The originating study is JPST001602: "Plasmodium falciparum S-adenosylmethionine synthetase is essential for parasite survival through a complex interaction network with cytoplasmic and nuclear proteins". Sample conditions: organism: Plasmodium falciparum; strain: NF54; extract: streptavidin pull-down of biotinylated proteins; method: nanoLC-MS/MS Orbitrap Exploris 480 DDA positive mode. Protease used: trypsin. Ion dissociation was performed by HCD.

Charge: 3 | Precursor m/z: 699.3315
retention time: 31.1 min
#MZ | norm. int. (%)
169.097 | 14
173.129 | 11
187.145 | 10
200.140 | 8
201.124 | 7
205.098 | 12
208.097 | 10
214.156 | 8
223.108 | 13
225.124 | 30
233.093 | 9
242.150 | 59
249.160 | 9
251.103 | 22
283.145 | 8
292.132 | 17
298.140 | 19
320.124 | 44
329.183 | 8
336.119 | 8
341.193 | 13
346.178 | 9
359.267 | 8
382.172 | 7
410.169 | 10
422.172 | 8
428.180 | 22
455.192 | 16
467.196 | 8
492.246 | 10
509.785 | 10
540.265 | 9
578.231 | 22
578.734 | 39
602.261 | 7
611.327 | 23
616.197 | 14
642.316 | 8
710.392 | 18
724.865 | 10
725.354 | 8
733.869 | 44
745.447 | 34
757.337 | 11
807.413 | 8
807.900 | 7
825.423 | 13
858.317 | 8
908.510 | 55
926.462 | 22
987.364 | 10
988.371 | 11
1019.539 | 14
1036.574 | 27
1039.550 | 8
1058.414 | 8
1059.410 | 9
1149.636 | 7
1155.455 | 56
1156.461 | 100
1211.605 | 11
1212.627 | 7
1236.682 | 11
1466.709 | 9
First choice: FGDYFPGTGDITDVGVNHGK (very high, 99%)
Elemental formula: C94H134N24O31
Explained intensity: 27%
Cleavages seen: 11 of 19
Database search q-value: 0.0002
Measured neutral mass: 2094.973 Da
Fragment ions: b2 (205.098); a3 (292.132); b3 (320.124); internal-GDY (336.119); y3 (341.193); internal-PGTGD (428.180); y6 (611.327); y7 (710.392); y15-H2O^2+ (724.865); y15-NH3^2+ (725.354); y15^2+ (733.869); y16^2+ (807.413); y8 (825.423); y9 (926.462); y10 (1039.550); y12 (1211.605); y15 (1466.709)